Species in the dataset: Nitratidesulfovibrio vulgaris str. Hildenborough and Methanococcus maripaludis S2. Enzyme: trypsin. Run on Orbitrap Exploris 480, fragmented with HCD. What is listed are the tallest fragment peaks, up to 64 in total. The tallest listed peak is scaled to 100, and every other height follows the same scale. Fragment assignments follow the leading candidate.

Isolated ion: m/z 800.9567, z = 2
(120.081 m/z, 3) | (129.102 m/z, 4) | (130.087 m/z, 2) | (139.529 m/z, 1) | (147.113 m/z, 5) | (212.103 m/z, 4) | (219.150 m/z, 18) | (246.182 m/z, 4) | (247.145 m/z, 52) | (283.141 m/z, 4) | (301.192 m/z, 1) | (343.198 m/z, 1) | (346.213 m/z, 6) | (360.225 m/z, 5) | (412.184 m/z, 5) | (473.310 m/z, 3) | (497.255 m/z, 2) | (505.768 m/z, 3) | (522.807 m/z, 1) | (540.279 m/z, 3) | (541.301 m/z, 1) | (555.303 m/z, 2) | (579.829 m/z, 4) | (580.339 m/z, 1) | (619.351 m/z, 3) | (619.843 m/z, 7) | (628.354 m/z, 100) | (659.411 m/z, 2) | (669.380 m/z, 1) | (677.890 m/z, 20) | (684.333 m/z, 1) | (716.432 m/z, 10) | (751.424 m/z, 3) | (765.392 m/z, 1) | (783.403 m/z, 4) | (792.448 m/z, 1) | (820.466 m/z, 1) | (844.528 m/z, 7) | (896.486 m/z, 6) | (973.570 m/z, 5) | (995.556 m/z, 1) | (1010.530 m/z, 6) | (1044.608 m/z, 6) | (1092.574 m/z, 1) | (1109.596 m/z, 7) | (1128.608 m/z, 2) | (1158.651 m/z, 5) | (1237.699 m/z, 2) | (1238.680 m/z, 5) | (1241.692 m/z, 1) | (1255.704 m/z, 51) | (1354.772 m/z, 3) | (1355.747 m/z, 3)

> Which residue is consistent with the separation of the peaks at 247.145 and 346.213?
Difference 99.068, in line with valine (V) (residue mass 99.068).

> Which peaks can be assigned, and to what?
120.081  Imm-F
129.102  y1-H2O
130.087  y1-NH3
147.113  y1
212.103  internal PN
219.150  a2
246.182  y2
247.145  b2
283.141  internal PNA
343.198  y3-NH3
346.213  b3
360.225  y3
412.184  internal PNAE
473.310  y4
522.807  y10²⁺
540.279  b5-NH3
579.829  y11²⁺
619.351  y12-H2O²⁺
619.843  y12-NH3²⁺
659.411  y6
669.380  y13-NH3²⁺
677.890  y13²⁺
716.432  y7
751.424  y14²⁺
792.448  prec-NH3²⁺
844.528  y8
973.570  y9
1044.608  y10
1128.608  b11
1158.651  y11
1237.699  y12-H2O
1238.680  y12-NH3
1241.692  b12
1255.704  y12
1354.772  y13
1355.747  b13

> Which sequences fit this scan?
- VFVPNAEKGSVINVK - very high